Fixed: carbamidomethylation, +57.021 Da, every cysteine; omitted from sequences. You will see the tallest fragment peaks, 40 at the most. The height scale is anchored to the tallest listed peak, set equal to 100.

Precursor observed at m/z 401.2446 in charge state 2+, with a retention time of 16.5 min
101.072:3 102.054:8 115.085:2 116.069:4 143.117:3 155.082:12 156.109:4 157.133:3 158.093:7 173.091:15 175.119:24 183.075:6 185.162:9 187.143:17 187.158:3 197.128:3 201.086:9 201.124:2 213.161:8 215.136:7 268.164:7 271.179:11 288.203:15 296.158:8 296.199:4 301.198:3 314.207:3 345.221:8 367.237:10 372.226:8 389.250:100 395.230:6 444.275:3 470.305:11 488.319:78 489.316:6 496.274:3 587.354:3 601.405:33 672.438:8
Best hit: EALVTIR [confident]
PTMs: none
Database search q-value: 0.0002
Neutral mass: 800.475 Da
Order taken from the database: none
Marked peaks:
- y1, 175.119
- y2, 288.203
- y3, 389.250
- y4, 488.319
- y5, 601.405
- y6, 672.438
- b2, 201.086
- y1-NH3, 158.093
- y2-NH3, 271.179
- y3-NH3, 372.226
- y4-H2O, 470.305
- b2-H2O, 183.075
- b3-H2O, 296.158
- b4-H2O, 395.230
- b5-H2O, 496.274
- a1, 102.054
- a2, 173.091
- VT internal, 201.124
- LV internal, 213.161
- LVT-H2O internal, 296.199
- LVT internal, 314.207

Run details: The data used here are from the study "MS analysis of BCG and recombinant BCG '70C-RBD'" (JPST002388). Conditions of this sample: organism: Mycobacterium bovis BCG; medium: Sauton medium; extract: SDS-PAGE gel band, in-gel trypsin digest. Enzyme: trypsin. The experiment used TripleTOF 5600 as its mass spectrometer.